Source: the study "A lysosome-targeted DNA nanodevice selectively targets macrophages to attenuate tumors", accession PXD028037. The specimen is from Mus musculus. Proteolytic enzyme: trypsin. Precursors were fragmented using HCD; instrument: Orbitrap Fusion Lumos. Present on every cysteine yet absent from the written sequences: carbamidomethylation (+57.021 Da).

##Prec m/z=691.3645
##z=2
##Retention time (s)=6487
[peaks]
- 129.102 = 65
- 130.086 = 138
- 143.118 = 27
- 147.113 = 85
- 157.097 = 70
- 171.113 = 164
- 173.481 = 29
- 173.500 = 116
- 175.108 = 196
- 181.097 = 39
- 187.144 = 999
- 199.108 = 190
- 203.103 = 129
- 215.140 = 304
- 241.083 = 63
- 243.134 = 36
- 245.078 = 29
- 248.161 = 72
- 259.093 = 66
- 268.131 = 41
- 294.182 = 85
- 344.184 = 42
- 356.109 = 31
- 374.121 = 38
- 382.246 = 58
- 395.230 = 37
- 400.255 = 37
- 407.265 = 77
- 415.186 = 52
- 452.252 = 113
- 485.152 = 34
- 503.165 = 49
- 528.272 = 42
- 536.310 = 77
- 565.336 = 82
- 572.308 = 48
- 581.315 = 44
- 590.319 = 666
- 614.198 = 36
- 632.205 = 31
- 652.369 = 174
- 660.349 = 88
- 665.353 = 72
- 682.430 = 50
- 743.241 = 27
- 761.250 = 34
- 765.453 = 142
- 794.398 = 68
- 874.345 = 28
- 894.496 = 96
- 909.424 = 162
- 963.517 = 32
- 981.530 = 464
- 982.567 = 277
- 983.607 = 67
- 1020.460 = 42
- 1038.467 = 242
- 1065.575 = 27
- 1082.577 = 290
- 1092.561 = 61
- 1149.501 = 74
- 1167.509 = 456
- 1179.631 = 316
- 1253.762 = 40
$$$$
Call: TTPTSELSLGFTK
P(correct): 99%
PTMs: none; Chemical formula: C61H100N14O22; Theoretical neutral mass: 1380.7137 Da; Matched intensity: 41%; Backbone bonds with an ion: 11 of 12; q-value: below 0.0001; Source protein: Macrophage-expressed gene 1 protein (Mpeg1, A1L314); Location: 161-173; Neutral mass: 1380.714 Da
Assigned peaks: y1-H2O 129.102, y1-NH3 130.086, y1 147.113, a2 175.108, b2 203.103, y2 248.161, y3 395.230, int(PTSE) 415.186, y4 452.252, int(PTSEL) 528.272, y5 565.336, y11-H2O²⁺ 581.315, y11²⁺ 590.319, y6 652.369, y7 765.453, y8 894.496, y9-H2O 963.517, y9 981.530, y10 1082.577, y11 1179.631
Further peaks fit a co-eluting peptide: TLEEDEEELFK/2 at m/z 691.32, with b2 215.140, y2 294.182, b3 344.184, y3 407.265, y4 536.310, y5 665.353, y6 794.398, y7 909.424, y8 1038.467, y9 1167.509